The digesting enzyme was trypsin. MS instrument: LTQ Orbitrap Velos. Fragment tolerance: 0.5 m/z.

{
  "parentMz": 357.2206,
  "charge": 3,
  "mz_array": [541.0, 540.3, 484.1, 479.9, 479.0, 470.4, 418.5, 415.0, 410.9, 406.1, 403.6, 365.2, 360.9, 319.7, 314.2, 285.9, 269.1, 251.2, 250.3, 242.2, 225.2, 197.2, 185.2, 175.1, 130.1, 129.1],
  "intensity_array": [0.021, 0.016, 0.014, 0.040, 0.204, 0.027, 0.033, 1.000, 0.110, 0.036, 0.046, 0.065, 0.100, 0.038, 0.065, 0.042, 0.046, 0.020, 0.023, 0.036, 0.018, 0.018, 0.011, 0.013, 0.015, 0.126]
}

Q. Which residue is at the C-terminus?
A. Arginine, R.

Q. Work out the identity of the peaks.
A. 242.2 -> b2, 250.3 -> y4 2+, 365.2 -> y6 2+, 415.0 -> y7 2+, 479.0 -> y8 2+

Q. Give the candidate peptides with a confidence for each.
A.
1. LKVTERPAR [99%]

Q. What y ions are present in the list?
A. y4, y6, y7 and y8.

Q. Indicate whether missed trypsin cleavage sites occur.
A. Yes: after K2 (1 in all).

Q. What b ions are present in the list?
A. b2.